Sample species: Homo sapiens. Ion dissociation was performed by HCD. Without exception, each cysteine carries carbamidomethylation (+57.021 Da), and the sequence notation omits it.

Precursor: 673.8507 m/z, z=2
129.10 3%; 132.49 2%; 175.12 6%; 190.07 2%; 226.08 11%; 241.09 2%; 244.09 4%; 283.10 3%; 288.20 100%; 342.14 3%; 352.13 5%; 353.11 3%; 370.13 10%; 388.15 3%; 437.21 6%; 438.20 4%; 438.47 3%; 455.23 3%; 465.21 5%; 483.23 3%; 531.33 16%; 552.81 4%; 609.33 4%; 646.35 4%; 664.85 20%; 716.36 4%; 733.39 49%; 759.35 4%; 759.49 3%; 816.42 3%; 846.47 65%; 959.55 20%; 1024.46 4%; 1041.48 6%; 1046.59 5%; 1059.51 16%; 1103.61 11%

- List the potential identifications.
  ENGSILSDKDLR (99%)

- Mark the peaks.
  288.20: y(2), 846.47: y(7), 733.39: y(6), 664.85: precursor-H2O++, 959.55: y(8), 1059.51: b(10), 531.33: y(4), 226.08: b(2)-H2O, 1103.61: y(10), 370.13: b(4)-H2O, 1041.48: b(10)-H2O, 175.12: y(1), 1046.59: y(9), 716.36: y(6)-NH3, 609.33: y(11)++, 244.09: b(2), 388.15: b(4), 283.10: b(3)-H2O